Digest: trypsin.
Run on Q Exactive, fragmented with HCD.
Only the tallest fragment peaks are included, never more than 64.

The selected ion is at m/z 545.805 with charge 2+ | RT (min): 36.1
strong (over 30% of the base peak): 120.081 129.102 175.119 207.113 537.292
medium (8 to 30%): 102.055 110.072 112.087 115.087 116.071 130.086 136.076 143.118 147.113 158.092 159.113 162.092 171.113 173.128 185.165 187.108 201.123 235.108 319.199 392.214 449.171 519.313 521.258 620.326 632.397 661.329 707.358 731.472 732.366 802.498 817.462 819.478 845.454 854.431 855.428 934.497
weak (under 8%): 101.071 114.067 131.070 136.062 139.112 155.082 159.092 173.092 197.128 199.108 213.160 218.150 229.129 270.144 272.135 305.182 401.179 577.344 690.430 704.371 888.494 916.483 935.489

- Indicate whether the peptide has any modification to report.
  No.

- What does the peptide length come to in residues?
  Peptide length = 9 residues.

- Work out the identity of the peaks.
  m/z 175.119: y(1) +R
m/z 577.344: y(5)
m/z 690.430: y(6) +L
m/z 819.478: y(7) +E
m/z 934.497: y(8) +D
m/z 272.135: b(2) +RD
m/z 401.179: b(3) +E
m/z 661.329: b(5) +LF
m/z 732.366: b(6) +A
m/z 845.454: b(7) +L
m/z 916.483: b(8) +A
m/z 158.092: y(1)-17
m/z 229.129: y(2)-17
m/z 704.371: a(6)
m/z 888.494: a(8)
m/z 537.292: precursor-17(2+)
m/z 102.055: E immonium
m/z 112.087: R-17 immonium
m/z 120.081: F immonium

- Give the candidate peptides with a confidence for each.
  - RDELFALAR (confidence 99%)

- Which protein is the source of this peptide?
  NGFI-A-binding protein 1 (NAB1, Q13506), residues 294 to 302.

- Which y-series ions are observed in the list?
  y1, y5, y6, y7 and y8.

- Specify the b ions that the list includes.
  b2, b3, b5, b6, b7 and b8.

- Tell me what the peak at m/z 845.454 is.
  m/z 845.454, ion b(7), the first 7 residues (RDELFAL), charge 1+.